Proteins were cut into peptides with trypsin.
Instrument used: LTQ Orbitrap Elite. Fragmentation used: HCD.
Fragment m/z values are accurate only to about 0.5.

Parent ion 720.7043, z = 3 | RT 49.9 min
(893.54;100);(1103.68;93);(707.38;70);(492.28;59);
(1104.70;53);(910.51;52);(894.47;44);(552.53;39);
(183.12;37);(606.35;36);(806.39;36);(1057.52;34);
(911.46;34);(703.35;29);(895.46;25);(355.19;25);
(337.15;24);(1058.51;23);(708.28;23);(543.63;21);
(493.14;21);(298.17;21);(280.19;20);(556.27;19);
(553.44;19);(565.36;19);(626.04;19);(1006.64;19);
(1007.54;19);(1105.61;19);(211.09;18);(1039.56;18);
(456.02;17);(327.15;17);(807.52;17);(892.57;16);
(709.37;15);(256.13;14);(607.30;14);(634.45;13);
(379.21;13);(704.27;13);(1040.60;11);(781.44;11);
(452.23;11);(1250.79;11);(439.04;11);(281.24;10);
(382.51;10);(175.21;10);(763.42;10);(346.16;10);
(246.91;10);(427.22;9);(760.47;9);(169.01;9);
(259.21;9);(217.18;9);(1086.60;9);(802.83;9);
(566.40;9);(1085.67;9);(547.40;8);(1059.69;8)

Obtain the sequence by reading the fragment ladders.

The neutral mass calculated from the precursor m/z 720.7043 and charge 3+ is 2159.091 Da.

y series | from C-terminus | start H2O + H+ (19.018):
y1 175.21: +156.19 = R
y ion 492.28: +317.07 = a gap (could be M + W, in either order)
y ion 606.35: +114.07 = N
y ion 707.38: +101.03 = T
y ion 806.39: +99.01 = V
y ion 893.54: +87.15 = S
y ion 1006.64: +113.10 = L/I
y ion 1103.68: +97.04 = P
y ion 1250.79: +147.11 = F
Difference between MH+ and the last y ion: 909.31 = a gap that this step does not resolve

With a proton (1.007) as the starting point, the b ladder from the N-terminus reads:
b ion 256.13: +255.12 = a gap (could be R + V, in either order)
b ion 355.19: +99.06 = V
b ion 452.23: +97.04 = P
b ion 565.36: +113.13 = L/I
b ion 781.44: +216.08 = a gap (could be C + L/I, or D + T, or E + S, in either order)
b ion 910.51: +129.07 = E
b ion 1057.52: +147.01 = F

Combined: (255.12 Da)VPL(216.08 Da)EFPLSVTN(317.07 Da)R. These steps give only the mass of each gap. Any L could be I.

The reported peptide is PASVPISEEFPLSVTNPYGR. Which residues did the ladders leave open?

- PAS: calculated 255.122, observed 255.12
- SE: calculated 216.075, observed 216.08
- PYG: calculated 317.138, observed 317.07
The whole peptide comes to 2159.090 Da, against 2159.091 measured.

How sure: 0.99
Assignments: y1 175.21, y4++ 246.91, b3 256.13, b4-H2O 337.15, b4 355.19, b5 452.23, y4 492.28, y4 13C 493.14, b6-H2O 547.40, y10++ 552.53, b6 565.36, b6 13C 566.40, y5 606.35, y5 13C 607.30, y11++ 626.04, b12++ or b7-H2O 634.45, y6 707.38, y6 13C 708.28, b8-H2O 763.42, b8 781.44, y7 806.39, y7 13C 807.52, y8 893.54, y8 13C 894.47, b9 910.51, b9 13C 911.46, y9 1006.64, b10-H2O 1039.56, b10-H2O 13C 1040.60, b10 1057.52, b10 13C 1058.51, y10-NH3 1086.60, y10 1103.68, y10 13C 1104.70, y11 1250.79